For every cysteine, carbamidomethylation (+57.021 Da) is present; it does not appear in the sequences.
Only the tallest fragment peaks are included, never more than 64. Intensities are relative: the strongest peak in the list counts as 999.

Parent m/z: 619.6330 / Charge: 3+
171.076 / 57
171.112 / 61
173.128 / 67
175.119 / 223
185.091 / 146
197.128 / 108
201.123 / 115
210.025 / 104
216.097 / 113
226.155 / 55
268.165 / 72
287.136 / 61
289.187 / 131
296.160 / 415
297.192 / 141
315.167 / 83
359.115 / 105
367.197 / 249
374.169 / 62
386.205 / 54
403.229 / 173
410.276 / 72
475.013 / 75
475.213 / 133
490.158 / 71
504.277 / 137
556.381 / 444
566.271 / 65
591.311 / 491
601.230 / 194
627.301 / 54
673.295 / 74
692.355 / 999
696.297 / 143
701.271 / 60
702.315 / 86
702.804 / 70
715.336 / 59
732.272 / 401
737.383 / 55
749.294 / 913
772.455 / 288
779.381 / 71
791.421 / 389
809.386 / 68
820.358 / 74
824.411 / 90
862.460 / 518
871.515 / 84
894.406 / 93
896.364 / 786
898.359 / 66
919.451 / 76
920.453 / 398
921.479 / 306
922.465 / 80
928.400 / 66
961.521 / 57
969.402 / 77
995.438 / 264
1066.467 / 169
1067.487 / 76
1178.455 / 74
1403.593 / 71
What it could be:
1. KMDENMFVAVTSTNAAK 0.99
Modified residues: none | Precursor mass error: -2.0 ppm | Intensity explained: 58% | Backbone bonds with an ion: 9 of 16 | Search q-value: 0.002 | Precursor neutral mass: 1855.877 Da | Peptide ends: one end was not made by the enzyme | Order not fixed by the main ion series: K1-M6, A15-K17
Peaks accounted for: 289.19 y3, 403.23 y4, 504.28 y5, 591.31 y6, 296.16 y6^2, 692.36 y7, 791.42 y8, 862.46 y9, 961.52 y10, 749.29 b6, 896.36 b7, 995.44 b8, 1066.47 b9, 201.12 y2-17, 386.21 y4-17, 601.23 b5-17, 732.27 b6-17, 171.11 int(VA), 216.10 int(TN), 287.14 int(TNA), 374.17 int(STNA), 490.16 int(MDEN)

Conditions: Proteins were subjected to digestion with trypsin. Measured on Q Exactive.